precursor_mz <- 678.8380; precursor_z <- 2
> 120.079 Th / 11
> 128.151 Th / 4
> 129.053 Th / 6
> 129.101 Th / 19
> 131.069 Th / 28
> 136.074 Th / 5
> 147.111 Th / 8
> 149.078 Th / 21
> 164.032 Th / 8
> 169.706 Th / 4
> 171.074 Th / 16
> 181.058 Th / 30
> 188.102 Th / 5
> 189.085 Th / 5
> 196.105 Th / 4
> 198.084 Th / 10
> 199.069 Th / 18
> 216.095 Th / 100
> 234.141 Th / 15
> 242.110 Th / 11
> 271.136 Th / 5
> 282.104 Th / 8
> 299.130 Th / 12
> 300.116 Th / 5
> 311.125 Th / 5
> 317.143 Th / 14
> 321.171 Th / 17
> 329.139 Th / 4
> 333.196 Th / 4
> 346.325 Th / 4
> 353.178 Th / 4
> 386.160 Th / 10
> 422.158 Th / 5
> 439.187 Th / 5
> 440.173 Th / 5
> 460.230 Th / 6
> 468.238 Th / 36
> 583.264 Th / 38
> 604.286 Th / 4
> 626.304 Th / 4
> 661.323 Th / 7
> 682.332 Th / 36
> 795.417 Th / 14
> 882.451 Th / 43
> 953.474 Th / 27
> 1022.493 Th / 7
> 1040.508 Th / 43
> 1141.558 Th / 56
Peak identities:
mz,ion
147.111,y1
234.141,y2
321.171,y3
468.238,y4
583.264,y5
682.332,y6
795.417,y7
882.451,y8
953.474,y9
1040.508,y10
1141.558,y11
216.095,b2
317.143,b3
129.101,y1-H2O
1022.493,y10-H2O
626.304,y12-H2O²⁺
198.084,b2-H2O
199.069,b2-NH3
299.130,b3-H2O
300.116,b3-NH3
386.160,b4-H2O
188.102,a2
171.074,internal TS-H2O
189.085,internal TS
120.079,imm(F)
ID: SQTSASLVDFSSK (confidence 0.99)
PTMs: none; Formula: C57H93N15O23; Calculated mass: 1355.6569 Da; Error: +3.4 ppm; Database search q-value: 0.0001; From protein: Protein THYLAKOID FORMATION 1, chloroplastic (THF1, Q9SKT0)

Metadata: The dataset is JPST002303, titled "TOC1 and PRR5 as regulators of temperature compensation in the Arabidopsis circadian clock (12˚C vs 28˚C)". Species of origin: Arabidopsis thaliana. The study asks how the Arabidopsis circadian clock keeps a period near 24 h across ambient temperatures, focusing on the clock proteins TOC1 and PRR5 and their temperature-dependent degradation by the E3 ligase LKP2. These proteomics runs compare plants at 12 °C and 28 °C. Enzymatic digestion was performed using trypsin. Measured on Orbitrap Exploris 480 (HCD).